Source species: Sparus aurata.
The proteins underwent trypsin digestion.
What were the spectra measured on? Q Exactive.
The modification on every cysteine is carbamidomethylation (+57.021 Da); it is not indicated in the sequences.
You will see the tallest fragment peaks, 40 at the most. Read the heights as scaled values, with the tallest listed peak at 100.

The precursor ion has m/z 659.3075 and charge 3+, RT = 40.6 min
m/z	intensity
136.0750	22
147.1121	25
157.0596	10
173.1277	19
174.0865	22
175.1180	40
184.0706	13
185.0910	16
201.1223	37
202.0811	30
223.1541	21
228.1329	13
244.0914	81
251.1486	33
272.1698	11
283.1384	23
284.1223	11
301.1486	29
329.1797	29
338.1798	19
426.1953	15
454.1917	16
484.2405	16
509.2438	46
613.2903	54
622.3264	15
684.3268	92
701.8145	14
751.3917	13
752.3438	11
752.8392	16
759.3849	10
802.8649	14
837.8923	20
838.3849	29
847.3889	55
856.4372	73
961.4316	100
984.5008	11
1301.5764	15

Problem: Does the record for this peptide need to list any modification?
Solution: No reportable modification.

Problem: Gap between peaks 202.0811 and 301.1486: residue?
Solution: The residue matching the gap of 99.0675 is valine (V), residue mass 99.0684.

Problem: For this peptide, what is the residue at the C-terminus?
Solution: Arginine, symbol R.

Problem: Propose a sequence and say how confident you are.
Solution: NSVATTTSDDQPHIGNYR
P(correct): 0.99
Other possibilities: n/a

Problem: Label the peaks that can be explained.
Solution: internal-DQ at 244.0914, y7 at 856.4372, y4 at 509.2438, y1 at 175.1180, internal-HI at 251.1486, b2 at 202.0811, b3 at 301.1486, y15++ at 838.3849, b3-H2O at 283.1384, a2 at 174.0865, immonium Y at 136.0750, internal-HI-CO at 223.1541, y2 at 338.1798, y13++ M+1 at 752.8392, y8-NH3++ at 484.2405, y11 at 1301.5764, y5 at 622.3264, y12++ at 701.8145, y14++ at 802.8649, b2-H2O at 184.0706, y13++ at 752.3438, b3-NH3 at 284.1223, y8 at 984.5008, y6 at 759.3849

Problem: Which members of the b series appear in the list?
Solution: b2 and b3.